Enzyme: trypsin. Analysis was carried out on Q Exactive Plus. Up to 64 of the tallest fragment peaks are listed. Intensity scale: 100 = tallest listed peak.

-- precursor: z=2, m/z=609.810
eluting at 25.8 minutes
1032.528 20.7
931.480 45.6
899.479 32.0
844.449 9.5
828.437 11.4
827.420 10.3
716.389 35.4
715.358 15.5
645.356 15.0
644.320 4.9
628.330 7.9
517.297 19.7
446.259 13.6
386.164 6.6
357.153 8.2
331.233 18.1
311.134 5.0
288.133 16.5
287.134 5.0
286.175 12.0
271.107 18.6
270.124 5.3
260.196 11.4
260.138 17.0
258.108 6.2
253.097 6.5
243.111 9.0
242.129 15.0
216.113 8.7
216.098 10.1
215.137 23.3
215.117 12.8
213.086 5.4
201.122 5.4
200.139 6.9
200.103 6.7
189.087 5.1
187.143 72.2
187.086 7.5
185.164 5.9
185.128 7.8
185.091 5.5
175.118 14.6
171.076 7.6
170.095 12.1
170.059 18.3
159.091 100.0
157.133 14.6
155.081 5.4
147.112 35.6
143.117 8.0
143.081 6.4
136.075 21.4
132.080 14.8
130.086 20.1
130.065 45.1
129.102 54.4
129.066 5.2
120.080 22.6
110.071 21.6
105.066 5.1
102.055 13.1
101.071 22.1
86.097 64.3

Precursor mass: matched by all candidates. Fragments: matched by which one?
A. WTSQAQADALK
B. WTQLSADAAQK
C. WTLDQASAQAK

Answer: A
Matched b and y ions per candidate: 11 for A, 4 for B and 4 for C.

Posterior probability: 0.99
Ions assigned: 147.11 [y1], 260.20 [y2], 331.23 [y3], 446.26 [y4], 517.30 [y5], 645.36 [y6], 716.39 [y7], 844.45 [y8], 931.48 [y9], 1032.53 [y10], 288.13 [b2], 129.10 [y1-H2O], 130.09 [y1-NH3], 628.33 [y6-NH3], 827.42 [y8-NH3], 270.12 [b2-H2O], 357.15 [b3-H2O], 260.14 [a2], 157.13 [int AL-CO], 171.08 [int TS-H2O], 185.13 [int AL], 189.09 [int TS], 200.10 [int QA], 216.10 [int SQ], 258.11 [int ADA], 287.13 [int SQA], 386.16 [int AQAD], 86.10 [immonium L/I], 101.07 [immonium Q], 159.09 [immonium W]